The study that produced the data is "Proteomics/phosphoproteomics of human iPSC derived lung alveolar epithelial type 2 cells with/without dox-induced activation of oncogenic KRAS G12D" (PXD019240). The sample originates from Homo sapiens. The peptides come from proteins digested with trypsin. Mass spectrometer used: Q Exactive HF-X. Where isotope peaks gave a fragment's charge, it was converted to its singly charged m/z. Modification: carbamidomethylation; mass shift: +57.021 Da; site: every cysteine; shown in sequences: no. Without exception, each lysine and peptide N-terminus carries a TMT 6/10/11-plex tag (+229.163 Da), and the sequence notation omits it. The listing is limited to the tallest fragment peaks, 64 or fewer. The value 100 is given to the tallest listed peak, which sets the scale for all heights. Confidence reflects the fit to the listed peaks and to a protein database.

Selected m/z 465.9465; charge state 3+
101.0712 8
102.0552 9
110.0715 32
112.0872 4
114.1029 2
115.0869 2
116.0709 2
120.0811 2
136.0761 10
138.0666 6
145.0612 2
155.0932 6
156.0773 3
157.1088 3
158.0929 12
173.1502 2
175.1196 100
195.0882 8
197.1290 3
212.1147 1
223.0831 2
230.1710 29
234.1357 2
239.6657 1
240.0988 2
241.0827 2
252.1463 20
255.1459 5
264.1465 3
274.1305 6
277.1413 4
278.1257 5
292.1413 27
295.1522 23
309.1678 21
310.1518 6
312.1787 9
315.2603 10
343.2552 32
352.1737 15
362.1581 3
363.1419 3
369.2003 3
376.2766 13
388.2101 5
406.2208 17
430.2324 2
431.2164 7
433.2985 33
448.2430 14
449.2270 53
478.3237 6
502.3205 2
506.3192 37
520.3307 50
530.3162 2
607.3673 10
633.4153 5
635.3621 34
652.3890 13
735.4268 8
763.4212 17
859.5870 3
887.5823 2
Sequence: LYEQLSGK, probability 0.99
Modifications: only the fixed ones; Monoisotopic mass: 1394.8175 Da; Cleavages seen: 7 of 7; Protein match: Phosphatidylethanolamine-binding protein 1 (PEBP1, P30086); Precursor neutral mass: 1394.818 Da
Fragment assignments: 101.0712 = imm(Q), 102.0552 = imm(E), 136.0761 = imm(Y), 230.1710 = intact tag, 315.2603 = a1, 343.2552 = b1, 376.2766 = y1, 433.2985 = y2, 478.3237 = a2, 502.3205 = y3-H2O, 506.3192 = b2, 520.3307 = y3, 607.3673 = a3, 633.4153 = y4, 635.3621 = b3, 735.4268 = a4, 763.4212 = b4